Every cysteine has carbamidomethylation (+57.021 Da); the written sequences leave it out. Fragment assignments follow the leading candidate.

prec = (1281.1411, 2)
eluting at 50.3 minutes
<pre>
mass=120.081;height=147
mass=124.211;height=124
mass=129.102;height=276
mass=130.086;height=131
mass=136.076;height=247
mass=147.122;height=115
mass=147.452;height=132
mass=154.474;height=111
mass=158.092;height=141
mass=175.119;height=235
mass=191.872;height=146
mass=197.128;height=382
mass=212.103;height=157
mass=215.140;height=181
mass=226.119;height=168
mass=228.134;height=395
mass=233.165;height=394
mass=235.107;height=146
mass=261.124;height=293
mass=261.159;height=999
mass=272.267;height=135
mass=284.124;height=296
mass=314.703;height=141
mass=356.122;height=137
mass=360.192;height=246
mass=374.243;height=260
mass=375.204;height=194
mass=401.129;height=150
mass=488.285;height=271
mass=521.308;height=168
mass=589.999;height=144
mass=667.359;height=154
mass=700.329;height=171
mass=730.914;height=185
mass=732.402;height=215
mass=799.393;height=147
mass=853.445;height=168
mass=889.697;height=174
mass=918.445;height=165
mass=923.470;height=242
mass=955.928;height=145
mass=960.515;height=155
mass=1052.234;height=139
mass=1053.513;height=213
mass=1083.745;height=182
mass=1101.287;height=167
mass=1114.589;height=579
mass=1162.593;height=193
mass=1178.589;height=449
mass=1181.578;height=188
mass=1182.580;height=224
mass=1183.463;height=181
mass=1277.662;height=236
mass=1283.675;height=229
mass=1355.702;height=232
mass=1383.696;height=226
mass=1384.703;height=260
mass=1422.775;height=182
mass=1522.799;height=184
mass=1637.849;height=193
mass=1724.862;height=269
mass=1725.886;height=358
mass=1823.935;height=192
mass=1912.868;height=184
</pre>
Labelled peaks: [(521.308, "y4+"), (1178.589, "y10+"), (261.159, "b2+ +LF"), (374.243, "b3+ +I"), (488.285, "b4+ +N"), (1383.696, "b12+"), (129.102, "y1-H2O+"), (130.086, "y1-NH3+"), (732.402, "y6-CH4SO+"), (960.515, "y8-CH4SO+"), (1114.589, "y10-CH4SO+"), (233.165, "a2+"), (1355.702, "a12+"), (284.124, "PGE internal"), (375.204, "FIN internal"), (120.081, "imm F"), (136.076, "imm Y"), (1384.703, "b12+ iso1")]
Interpretation: LFINLGKDDGFYPGEVM(ox)QFINK
Probability correct: 0.60
Competing matches: none of these (0.40)
Neutral mass: 2560.268 Da

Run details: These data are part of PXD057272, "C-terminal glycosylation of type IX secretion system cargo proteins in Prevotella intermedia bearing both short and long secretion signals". Source organism: Prevotella intermedia ATCC 25611 = DSM 20706. Sample details: strain: ATCC 25611; medium: brain-heart infusion and tryptic soy broth with hemin, vitamin K and cysteine; time: 24 h growth. The sample was digested using trypsin. The data come from Orbitrap Fusion Lumos.